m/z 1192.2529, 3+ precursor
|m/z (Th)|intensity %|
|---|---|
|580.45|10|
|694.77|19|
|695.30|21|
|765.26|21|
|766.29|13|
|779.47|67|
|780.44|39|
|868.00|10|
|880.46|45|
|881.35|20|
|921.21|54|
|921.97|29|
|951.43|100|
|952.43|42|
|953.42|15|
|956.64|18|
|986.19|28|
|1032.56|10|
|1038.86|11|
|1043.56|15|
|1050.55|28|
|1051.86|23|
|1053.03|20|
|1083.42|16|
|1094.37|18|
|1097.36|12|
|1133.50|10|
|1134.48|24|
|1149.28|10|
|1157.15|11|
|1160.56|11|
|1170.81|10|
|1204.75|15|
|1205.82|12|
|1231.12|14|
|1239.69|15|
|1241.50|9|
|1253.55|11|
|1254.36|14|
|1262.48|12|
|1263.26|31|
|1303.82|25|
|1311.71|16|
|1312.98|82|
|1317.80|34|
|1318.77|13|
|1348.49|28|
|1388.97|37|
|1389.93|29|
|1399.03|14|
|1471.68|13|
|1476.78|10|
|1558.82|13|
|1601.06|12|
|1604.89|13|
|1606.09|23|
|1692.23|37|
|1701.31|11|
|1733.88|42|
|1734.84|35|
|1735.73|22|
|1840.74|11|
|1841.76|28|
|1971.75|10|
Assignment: (+304.21)-AGFAQ(+0.98)PSGLALASEEPWSC(+57.02)LFVADSESSTVR, tentative, 45%; else another sequence or form, tentative, 55%
Ion assignments: y7 at 765.26, y8 at 880.46, y9 at 951.43, y10 at 1050.55, y14²⁺ at 779.47, y16 at 1840.74, y16²⁺ at 921.21, b3 at 580.45, b9 at 1134.48, b13 at 1476.78, b15²⁺ at 868.00, b19²⁺ at 1133.50, b21²⁺ at 1263.26, b22²⁺ at 1312.98, b23²⁺ at 1348.49, b28²⁺ at 1601.06, b30²⁺ at 1701.31, y10-H2O at 1032.56, b21-H2O²⁺ at 1254.36, b22-H2O²⁺ at 1303.82, y7 isotope at 766.29, y8 isotope at 881.35, y9 isotope at 952.43

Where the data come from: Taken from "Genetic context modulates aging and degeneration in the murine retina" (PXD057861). Taxonomy: Mus musculus. The sample: material: retina; mixed conditions: nine mouse strains at 4, 12 and 18 months, both sexes, plus pooled carrier channel. Protease for the digest: trypsin. Acquired on Orbitrap Eclipse with CID. Fragment masses are of low resolution, good to about 0.5 m/z.